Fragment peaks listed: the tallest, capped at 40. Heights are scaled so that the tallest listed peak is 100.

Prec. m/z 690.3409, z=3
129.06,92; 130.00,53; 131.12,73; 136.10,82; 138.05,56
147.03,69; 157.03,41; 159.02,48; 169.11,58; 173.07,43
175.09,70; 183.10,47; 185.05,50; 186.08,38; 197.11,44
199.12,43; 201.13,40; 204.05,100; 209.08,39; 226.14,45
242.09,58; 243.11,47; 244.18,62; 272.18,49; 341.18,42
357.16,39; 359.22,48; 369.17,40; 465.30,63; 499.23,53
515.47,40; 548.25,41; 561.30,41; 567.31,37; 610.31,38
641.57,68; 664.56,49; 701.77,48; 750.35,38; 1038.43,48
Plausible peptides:
- LQDVIHVQGGSPLQAS(ph)PDK, probability 95%
Formula: C86H142N25O32P | Theoretical neutral mass: 2067.9990 Da | Mass error: +0.9 ppm | Protein: cGMP-dependent protein kinase 2 (Prkg2, Q61410) | Residues: 82-100 | Species: Mus musculus | Measured neutral mass: 2068.001 Da
Annotated peaks: 129.06 is y1-H2O | 147.03 is y1 | 242.09 is b2 | 357.16 is b3 | 359.22 is y3 | 499.23 is y5-H3PO4

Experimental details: Taxonomy: Mus musculus. The data come from Orbitrap Fusion Lumos. Expect fragment mass errors of up to 0.5 m/z.